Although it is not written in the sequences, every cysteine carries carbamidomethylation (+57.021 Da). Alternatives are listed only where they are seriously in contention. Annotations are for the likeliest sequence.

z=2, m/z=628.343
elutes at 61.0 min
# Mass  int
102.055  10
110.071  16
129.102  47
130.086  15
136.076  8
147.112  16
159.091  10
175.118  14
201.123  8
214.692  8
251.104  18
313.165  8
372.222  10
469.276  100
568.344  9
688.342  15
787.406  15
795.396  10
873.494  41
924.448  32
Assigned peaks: [(147.112, "y1 +K"), (372.222, "y3 +PQ"), (469.276, "y4 +P"), (568.344, "y5 +V"), (873.494, "y8 +PAH"), (688.342, "b7"), (787.406, "b8 +V"), (129.102, "y1-H2O"), (130.086, "y1-NH3"), (110.071, "imm(H)")]
Candidates:
  (-17.03)-QSALPAHVPPQK 90%
Mods: cyclisation to pyroglutamate on the N-terminus
Formula: C57H90N16O16
Bond coverage: 5 of 11

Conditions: Protein digestion was performed with trypsin. Instrument | Q Exactive Plus.